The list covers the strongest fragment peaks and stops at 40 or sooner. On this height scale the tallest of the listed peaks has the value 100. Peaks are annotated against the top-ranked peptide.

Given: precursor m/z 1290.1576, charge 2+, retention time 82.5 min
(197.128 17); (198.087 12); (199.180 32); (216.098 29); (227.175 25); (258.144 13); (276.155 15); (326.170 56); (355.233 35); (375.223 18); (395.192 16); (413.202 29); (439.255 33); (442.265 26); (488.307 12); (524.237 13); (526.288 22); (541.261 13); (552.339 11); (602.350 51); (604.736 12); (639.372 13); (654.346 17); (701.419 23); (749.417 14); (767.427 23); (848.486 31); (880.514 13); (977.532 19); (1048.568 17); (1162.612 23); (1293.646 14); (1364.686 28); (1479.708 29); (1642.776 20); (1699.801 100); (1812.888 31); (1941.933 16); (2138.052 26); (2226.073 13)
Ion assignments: 197.128 (PV internal) | 198.087 (QS-H2O internal) | 199.180 (a2) | 216.098 (QS internal) | 227.175 (b2) | 258.144 (y2-H2O) | 276.155 (y2) | 326.170 (PVE internal) | 355.233 (b3) | 375.223 (y3) | 413.202 (SPVE internal) | 439.255 (PVEI internal) | 442.265 (b4) | 488.307 (y4) | 602.350 (y5) | 701.419 (y6) | 749.417 (b7-H2O) | 767.427 (b7) | 848.486 (y7) | 880.514 (b8) | 977.532 (y8) | 1048.568 (y9) | 1162.612 (y10) | 1293.646 (y11) | 1364.686 (y12) | 1479.708 (y13) | 1642.776 (y14) | 1699.801 (y15) | 1812.888 (y16) | 1941.933 (y17) | 2138.052 (y19)
Plausible peptides:
  IIQSPVEIGYDAMNAEFVNLVEK [almost certain]
Mods: none | Chemical formula: C116H183N27O37S | Mass error: +0.7 ppm | Share of listed intensity explained: 86% | Backbone bonds with an ion: 19 of 22 | Neutral mass: 2578.301 Da | Order not fixed by the main ion series: P5-V6, E22-K23

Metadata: Taxon: Xenopus laevis. Proteins were subjected to digestion with trypsin. Which instrument? Q Exactive Plus.